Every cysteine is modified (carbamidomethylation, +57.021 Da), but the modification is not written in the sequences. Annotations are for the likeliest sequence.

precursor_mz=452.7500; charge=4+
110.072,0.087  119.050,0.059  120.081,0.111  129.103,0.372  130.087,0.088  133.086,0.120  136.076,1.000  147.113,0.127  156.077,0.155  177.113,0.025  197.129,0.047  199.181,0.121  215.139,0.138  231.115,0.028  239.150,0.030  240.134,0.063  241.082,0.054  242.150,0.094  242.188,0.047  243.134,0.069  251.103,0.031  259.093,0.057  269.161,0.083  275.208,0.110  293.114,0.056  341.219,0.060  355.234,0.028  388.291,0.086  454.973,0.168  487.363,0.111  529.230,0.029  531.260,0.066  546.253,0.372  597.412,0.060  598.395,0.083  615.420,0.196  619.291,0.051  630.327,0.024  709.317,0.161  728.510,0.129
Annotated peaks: 136.076 is Imm-Y; 129.103 is y1-H2O; 546.253 is b5; 615.420 is y5; 709.317 is b6; 215.139 is EL-CO internal; 728.510 is y6; 147.113 is y1; 487.363 is y4; 275.208 is y2; 242.150 is IQ internal; 130.087 is y1-NH3; 388.291 is y3; 598.395 is y5-NH3; 243.134 is EL internal; 240.134 is b2-NH3; 341.219 is IQV internal; 259.093 is EE internal; 293.114 is YE internal; 241.082 is EE-H2O internal; 242.188 is LK internal; 239.150 is b2-H2O; 529.230 is b5-NH3; 355.234 is LIQ internal
Possible sequences:
1. KQSSDYEELIQVLKK - 0.99
PTMs: none | Theoretical neutral mass: 1806.9727 Da | Precursor mass error: -1.0 ppm | Share of listed intensity explained: 74% | Observed mass: 1806.971 Da

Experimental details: This one is from Homo sapiens. Sample details: strain: HEK293T; material: cells; method: Q Exactive, data-dependent MS/MS. Digest: trypsin. Ion dissociation was performed by HCD.